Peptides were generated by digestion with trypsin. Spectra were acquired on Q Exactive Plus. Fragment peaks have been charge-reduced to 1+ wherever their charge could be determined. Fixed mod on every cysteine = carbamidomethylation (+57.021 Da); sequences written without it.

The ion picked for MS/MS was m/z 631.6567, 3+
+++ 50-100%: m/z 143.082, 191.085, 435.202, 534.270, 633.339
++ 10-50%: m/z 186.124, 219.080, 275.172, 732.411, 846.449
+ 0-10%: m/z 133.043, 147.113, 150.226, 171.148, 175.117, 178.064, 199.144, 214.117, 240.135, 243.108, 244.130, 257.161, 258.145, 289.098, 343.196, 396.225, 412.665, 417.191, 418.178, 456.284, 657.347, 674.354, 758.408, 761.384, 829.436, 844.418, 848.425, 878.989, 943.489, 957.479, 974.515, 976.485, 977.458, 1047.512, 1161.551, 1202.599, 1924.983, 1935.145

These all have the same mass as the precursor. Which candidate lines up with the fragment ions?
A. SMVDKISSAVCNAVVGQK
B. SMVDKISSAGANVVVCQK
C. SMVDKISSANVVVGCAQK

Candidate B, SMVDKISSAGANVVVCQK. b and y ions matched: 7 for A, 15 for B and 7 for C.

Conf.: 99%
Assignments: 133.043 (C(cam) immonium) | 147.113 (y(1)) | 171.148 (int. VV-CO) | 186.124 (int. NV-CO) | 191.085 (a(2)) | 199.144 (int. VV) | 214.117 (int. NV) | 219.080 (b(2)) | 243.108 (int. GAN) | 244.130 (int. DK) | 257.161 (y(2)-H2O) | 258.145 (y(2)-NH3) | 275.172 (y(2)) | 289.098 (int. CQ) | 343.196 (int. VDK) | 417.191 (y(3)-H2O) | 418.178 (y(3)-NH3) | 435.202 (y(3)) | 456.284 (int. VDKI) | 534.270 (y(4)) | 633.339 (y(5)) | 674.354 (b(6)) | 732.411 (y(6)) | 761.384 (b(7)) | 846.449 (y(7)) | 848.425 (b(8)) | 957.479 (y(9)-NH3) | 974.515 (y(9)) | 976.485 (b(10)) | 1047.512 (b(11)) | 1161.551 (b(12))